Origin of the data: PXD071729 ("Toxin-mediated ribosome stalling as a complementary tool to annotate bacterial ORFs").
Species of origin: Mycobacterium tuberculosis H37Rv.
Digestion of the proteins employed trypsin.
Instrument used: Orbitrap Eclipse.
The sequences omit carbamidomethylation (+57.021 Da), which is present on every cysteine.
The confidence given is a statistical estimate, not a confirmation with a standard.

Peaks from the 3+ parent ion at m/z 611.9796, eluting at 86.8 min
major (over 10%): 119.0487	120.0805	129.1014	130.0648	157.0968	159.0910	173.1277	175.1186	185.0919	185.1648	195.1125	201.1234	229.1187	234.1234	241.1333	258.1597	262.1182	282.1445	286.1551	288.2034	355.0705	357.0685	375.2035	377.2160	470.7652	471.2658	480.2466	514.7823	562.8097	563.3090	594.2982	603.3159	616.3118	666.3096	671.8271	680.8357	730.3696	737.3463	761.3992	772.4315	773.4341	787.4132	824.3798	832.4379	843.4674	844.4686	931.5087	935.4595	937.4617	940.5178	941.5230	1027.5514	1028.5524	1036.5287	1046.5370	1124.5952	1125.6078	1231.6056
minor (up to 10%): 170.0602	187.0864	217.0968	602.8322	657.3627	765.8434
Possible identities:
1) NFLVENADVADEIEKK (99%)
PTMs: none
Theoretical neutral mass: 1832.9156 Da
Error: +0.7 ppm
Explained intensity: 18%
Backbone bonds with an ion: 8 of 15
Measured neutral mass: 1832.917 Da
Stretches of unproven order: N1-F2, N6-A7, D11-K16
Fragment matches:
- 761.3992: y6
- 832.4379: y7
- 931.5087: y8
- 1046.5370: y9
- 1231.6056: y11
- 616.3118: y11++
- 680.8357: y12++
- 730.3696: y13++
- 262.1182: b2
- 375.2035: b3
- 603.3159: b5
- 129.1014: y1-H2O
- 671.8271: y12-H2O++
- 234.1234: a2
- 120.0805: imm F
Another precursor seems to contribute: WVISAGEFGEK (2+, m/z 611.81): b2 286.1551, y4 480.2466, y6 666.3096, y7 737.3463, y8 824.3798, y9 937.4617, y10 1036.5287